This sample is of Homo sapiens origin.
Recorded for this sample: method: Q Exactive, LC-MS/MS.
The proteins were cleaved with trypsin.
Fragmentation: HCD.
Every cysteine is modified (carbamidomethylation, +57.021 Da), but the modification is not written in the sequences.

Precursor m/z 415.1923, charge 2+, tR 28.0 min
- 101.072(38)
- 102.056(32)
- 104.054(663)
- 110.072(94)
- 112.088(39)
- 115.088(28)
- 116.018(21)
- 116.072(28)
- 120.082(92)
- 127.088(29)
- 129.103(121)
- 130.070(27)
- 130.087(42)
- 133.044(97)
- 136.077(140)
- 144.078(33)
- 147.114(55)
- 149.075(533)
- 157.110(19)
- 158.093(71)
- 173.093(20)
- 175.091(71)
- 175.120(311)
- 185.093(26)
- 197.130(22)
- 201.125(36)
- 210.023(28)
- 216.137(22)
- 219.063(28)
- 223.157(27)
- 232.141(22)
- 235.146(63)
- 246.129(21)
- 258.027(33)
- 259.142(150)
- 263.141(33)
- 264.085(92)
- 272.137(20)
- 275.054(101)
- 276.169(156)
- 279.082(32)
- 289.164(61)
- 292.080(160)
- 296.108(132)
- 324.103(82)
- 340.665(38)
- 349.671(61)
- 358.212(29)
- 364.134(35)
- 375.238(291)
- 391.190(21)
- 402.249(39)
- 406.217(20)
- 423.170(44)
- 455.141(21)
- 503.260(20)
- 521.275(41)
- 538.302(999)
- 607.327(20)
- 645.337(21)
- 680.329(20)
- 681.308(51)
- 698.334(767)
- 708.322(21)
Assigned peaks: 104.05 = imm(M), 112.09 = imm(R-17), 133.04 = imm(C(cam)), 136.08 = imm(Y), 157.11 = y1-18, 158.09 = y1-17, 175.12 = y1, 201.13 = int(VT), 235.15 = int(YV-28), 259.14 = y2-17, 263.14 = int(YV), 264.09 = a2, 276.17 = y2, 292.08 = b2, 296.11 = int(CY-28), 324.10 = int(CY), 340.67 = y5-18^2+, 349.67 = y5^2+, 358.21 = y3-17, 375.24 = y3, 423.17 = int(CYV), 455.14 = b3, 521.28 = y4-17, 538.30 = y4, 680.33 = y5-18, 681.31 = y5-17, 698.33 = y5
Suggested sequence: MCYVTR
Chance of being right: 99%
Close rivals: none
Modifications: only the fixed ones; Chemical formula: C34H56N10O10S2; Calculated monoisotopic mass: 828.3622 Da; Backbone bonds with an ion: 5 of 5; Measured neutral mass: 828.370 Da; Residues whose order the peaks leave open: none